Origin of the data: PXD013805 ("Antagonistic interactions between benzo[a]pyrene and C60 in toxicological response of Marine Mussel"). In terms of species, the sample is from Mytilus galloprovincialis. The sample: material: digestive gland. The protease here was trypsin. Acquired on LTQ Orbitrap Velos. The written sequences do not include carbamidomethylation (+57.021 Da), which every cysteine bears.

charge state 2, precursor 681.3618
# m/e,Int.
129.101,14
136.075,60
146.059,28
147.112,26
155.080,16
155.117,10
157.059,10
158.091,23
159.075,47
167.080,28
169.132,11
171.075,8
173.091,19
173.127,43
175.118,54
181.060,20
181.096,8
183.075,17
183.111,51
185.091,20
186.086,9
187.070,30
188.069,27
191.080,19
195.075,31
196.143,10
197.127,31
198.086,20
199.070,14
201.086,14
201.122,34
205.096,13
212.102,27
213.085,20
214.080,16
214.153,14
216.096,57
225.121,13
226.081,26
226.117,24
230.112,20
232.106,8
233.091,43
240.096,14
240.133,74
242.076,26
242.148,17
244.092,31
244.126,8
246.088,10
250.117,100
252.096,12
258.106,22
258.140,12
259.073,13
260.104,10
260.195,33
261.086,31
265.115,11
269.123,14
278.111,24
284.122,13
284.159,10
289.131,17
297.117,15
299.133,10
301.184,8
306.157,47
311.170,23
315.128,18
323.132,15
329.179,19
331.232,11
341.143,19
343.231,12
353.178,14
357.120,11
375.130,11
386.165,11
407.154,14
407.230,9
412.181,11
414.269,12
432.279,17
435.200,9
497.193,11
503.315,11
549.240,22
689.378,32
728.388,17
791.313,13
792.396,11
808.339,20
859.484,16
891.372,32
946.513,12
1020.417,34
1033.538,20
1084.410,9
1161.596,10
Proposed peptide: ISQLQAENAM[+15.9949]LK [likely]
Neutral mass: 1360.709 Da
Peak annotations: 129.101: y1-H2O; 147.112: y1; 173.127: a2; 183.111: b2-H2O; 201.122: b2; 260.195: y2; 301.184: a3; 311.170: b3-H2O; 329.179: b3; 343.231: y3-CH4SO; 407.230: y3; 414.269: y4-CH4SO; 728.388: y7-CH4SO; 792.396: y7; 1033.538: y9; 1161.596: y10